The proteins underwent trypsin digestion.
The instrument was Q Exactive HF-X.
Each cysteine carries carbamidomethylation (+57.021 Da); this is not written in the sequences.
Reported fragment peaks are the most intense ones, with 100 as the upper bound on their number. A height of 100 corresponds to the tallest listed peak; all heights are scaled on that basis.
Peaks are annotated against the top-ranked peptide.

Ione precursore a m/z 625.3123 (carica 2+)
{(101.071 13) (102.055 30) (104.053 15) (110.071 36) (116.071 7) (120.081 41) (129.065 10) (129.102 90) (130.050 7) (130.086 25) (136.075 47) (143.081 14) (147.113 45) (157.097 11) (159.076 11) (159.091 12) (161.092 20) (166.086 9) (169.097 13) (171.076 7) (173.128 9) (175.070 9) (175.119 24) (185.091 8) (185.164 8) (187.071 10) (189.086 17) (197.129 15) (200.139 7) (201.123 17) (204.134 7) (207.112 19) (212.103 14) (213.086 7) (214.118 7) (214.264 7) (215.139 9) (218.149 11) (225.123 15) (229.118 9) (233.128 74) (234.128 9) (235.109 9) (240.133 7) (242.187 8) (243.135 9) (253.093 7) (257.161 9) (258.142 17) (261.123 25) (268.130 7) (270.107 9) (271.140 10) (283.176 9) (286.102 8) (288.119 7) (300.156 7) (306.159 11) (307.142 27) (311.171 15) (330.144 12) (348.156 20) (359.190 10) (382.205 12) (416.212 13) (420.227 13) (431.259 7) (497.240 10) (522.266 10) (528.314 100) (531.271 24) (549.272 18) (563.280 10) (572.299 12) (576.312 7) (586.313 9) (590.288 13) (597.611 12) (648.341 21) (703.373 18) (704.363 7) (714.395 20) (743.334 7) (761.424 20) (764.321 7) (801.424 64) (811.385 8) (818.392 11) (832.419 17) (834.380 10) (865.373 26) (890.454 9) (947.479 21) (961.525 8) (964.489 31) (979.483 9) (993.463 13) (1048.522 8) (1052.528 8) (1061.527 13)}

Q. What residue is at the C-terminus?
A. It is lysine (K).

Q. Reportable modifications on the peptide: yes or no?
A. No, there is none to report.

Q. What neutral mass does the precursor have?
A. Computed: 1248.610 Da. Method: (m/z − 1.00728) × 2.

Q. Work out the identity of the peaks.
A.
147.113	y1 +K
218.149	y2 +A
431.259	y5 +GGV
528.314	y6 +P
714.395	y7 +W
801.424	y8 +S
964.489	y9 +Y
1061.527	y10 +P
531.271	y10++
189.086	b2 +TS
129.102	y1-H2O
130.086	y1-NH3
200.139	y2-H2O
201.123	y2-NH3
522.266	y10-H2O++
171.076	b2-H2O
268.130	b3-H2O
161.092	a2
258.142	a3
212.103	int(PGG)
214.118	int(GGV)
311.171	int(PGGV)
330.144	int(SPY-H2O)
348.156	int(SPY)
382.205	int(PGGVA)
136.075	Y immonium
159.091	W immonium

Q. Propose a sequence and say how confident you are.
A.
- TSPYSWPGGVAK - confident

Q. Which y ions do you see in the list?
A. y1, y2, y5, y6, y7, y8, y9 and y10.